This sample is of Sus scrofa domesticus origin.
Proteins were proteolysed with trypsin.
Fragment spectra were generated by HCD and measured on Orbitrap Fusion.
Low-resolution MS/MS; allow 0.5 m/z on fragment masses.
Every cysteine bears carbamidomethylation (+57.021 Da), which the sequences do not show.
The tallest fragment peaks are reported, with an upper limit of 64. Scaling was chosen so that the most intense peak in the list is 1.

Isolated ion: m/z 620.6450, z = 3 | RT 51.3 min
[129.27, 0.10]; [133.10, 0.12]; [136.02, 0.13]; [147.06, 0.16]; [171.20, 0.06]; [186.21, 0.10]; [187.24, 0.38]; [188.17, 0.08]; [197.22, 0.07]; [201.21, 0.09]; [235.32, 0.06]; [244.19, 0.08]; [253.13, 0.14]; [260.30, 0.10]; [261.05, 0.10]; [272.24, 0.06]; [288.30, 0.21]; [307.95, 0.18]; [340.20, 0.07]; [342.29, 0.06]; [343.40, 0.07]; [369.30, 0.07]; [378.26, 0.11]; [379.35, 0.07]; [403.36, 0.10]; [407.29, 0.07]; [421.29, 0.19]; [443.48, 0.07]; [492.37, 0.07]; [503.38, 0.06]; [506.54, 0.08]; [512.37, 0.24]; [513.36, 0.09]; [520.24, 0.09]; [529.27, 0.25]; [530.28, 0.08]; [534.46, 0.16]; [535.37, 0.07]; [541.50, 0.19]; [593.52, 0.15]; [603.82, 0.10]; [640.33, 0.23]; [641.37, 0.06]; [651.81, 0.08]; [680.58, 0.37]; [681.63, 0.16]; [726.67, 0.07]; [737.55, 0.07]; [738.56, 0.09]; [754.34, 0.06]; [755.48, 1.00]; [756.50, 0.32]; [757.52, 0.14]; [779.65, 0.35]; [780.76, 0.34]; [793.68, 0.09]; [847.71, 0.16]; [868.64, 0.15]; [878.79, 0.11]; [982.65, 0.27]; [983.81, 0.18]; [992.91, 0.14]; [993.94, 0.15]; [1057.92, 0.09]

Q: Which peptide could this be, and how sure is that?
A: HDSGDQDINVVSGYILK - 0.99

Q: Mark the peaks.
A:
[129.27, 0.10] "y1-H2O"; [133.10, 0.12] "unknown"; [136.02, 0.13] "Imm-Y"; [147.06, 0.16] "y1"; [171.20, 0.06] "unknown"; [186.21, 0.10] "unknown"; [187.24, 0.38] "y3++"; [188.17, 0.08] "unknown"; [197.22, 0.07] "unknown"; [201.21, 0.09] "unknown"; [235.32, 0.06] "b2-H2O"; [244.19, 0.08] "unknown"; [253.13, 0.14] "b2"; [260.30, 0.10] "y2"; [261.05, 0.10] "unknown"; [272.24, 0.06] "unknown"; [288.30, 0.21] "unknown"; [307.95, 0.18] "unknown"; [340.20, 0.07] "b3"; [342.29, 0.06] "unknown"; [343.40, 0.07] "unknown"; [369.30, 0.07] "unknown"; [378.26, 0.11] "b7++"; [379.35, 0.07] "unknown"; [403.36, 0.10] "unknown"; [407.29, 0.07] "unknown"; [421.29, 0.19] "unknown"; [443.48, 0.07] "unknown"; [492.37, 0.07] "unknown"; [503.38, 0.06] "unknown"; [506.54, 0.08] "unknown"; [512.37, 0.24] "b5"; [513.36, 0.09] "b5 isotope"; [520.24, 0.09] "unknown"; [529.27, 0.25] "unknown"; [530.28, 0.08] "unknown"; [534.46, 0.16] "unknown"; [535.37, 0.07] "unknown"; [541.50, 0.19] "b10++"; [593.52, 0.15] "y5"; [603.82, 0.10] "unknown"; [640.33, 0.23] "b6"; [641.37, 0.06] "b6 isotope"; [651.81, 0.08] "unknown"; [680.58, 0.37] "y6"; [681.63, 0.16] "y6 isotope"; [726.67, 0.07] "unknown"; [737.55, 0.07] "b7-H2O"; [738.56, 0.09] "unknown"; [754.34, 0.06] "unknown"; [755.48, 1.00] "b7"; [756.50, 0.32] "b7 isotope"; [757.52, 0.14] "unknown"; [779.65, 0.35] "y7"; [780.76, 0.34] "unknown"; [793.68, 0.09] "unknown"; [847.71, 0.16] "unknown"; [868.64, 0.15] "b8"; [878.79, 0.11] "y8"; [982.65, 0.27] "b9"; [983.81, 0.18] "b9 isotope"; [992.91, 0.14] "y9"; [993.94, 0.15] "unknown"; [1057.92, 0.09] "unknown"

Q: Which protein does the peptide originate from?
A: 5'-nucleotidase (NT5E, A0A8D0X3A8), residues 518 to 534 (not unique: other genes encoding it, 6).

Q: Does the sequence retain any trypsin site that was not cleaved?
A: It has none.